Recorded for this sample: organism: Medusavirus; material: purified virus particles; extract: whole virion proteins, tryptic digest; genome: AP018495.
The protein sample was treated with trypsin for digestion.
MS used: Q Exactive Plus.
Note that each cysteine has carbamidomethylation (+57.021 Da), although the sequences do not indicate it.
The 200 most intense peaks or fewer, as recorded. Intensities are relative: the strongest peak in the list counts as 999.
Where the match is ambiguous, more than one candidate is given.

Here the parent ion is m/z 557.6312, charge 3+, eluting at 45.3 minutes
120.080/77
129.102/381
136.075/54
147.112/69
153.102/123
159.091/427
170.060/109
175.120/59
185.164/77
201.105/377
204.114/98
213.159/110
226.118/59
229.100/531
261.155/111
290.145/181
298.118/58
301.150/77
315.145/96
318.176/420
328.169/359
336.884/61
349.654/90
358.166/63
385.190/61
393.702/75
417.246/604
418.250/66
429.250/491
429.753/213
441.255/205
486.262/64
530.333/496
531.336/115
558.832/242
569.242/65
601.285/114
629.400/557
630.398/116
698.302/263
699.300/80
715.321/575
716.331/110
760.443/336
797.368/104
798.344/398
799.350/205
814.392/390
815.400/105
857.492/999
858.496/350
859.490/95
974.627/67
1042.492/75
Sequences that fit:
1. VKEEDNVPMVLVGNK (high, 99%)
PTMs: none | Formula: C72H123N19O24S | Explained intensity: 78% | Precursor neutral mass: 1669.872 Da | Residues whose order the peaks leave open: V1-E4
Explained peaks: 147.112 (y1 +K), 261.155 (y2 +N), 318.176 (y3 +G), 417.246 (y4 +V), 530.333 (y5 +L), 629.400 (y6 +V), 760.443 (y7 +M), 857.492 (y8 +P), 429.250 (y8 2+), 486.262 (b4), 601.285 (b5 +D), 301.150 (b5 2+), 715.321 (b6 +N), 358.166 (b6 2+), 814.392 (b7 +V), 1042.492 (b9 +PM), 129.102 (y1-H2O), 698.302 (b6-NH3), 349.654 (b6-NH3 2+), 797.368 (b7-NH3), 185.164 (VL-CO internal), 201.105 (PM-CO internal), 213.159 (VL internal), 229.100 (PM internal), 328.169 (VPM internal), 441.255 (PMVL internal), 418.250 (y4 isotope), 429.753 (y8 2+ isotope), 531.336 (y5 isotope), 630.398 (y6 isotope), 699.300 (b6-NH3 isotope), 716.331 (b6 isotope), 815.400 (b7 isotope), 858.496 (y8 isotope)